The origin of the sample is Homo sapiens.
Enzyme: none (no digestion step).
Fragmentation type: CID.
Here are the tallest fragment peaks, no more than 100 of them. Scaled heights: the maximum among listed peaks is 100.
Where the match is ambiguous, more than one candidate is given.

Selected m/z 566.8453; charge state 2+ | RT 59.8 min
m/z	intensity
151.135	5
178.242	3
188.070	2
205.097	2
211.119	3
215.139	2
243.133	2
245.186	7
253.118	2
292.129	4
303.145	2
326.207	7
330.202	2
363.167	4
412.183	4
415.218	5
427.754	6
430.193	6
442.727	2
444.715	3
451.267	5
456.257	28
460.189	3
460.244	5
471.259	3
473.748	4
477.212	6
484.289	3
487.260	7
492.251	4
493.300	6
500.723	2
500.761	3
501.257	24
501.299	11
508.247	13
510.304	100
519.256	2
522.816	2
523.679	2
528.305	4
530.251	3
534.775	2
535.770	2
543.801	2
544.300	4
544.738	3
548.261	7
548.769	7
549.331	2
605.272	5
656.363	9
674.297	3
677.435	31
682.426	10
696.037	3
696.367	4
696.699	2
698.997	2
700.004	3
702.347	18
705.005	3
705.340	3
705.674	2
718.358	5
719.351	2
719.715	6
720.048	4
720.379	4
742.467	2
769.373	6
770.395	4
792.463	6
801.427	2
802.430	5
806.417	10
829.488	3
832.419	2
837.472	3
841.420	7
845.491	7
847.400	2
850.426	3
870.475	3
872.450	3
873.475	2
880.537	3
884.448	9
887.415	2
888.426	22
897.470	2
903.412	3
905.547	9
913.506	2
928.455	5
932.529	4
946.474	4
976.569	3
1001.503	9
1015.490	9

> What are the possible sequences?
ARLDLLYRL
Posterior probability: 0.99

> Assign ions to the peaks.
y5 677.435; b4 456.257; b8 2+ 501.299; b6 682.426; y7 905.547; b7 845.491; y6 792.463; y3 451.267; b2-NH3 211.119; y8-NH3 2+ 522.816

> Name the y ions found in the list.
y3, y5, y6 and y7.

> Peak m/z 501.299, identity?
The m/z 501.299 peak is b8 2+, meaning the first 8 residues (ARLDLLYR), charge 2+.

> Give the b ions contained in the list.
b4, b6, b7 and b8.

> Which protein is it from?
E3 ubiquitin-protein ligase UBR5 (UBR5, O95071), residues 1250 to 1258.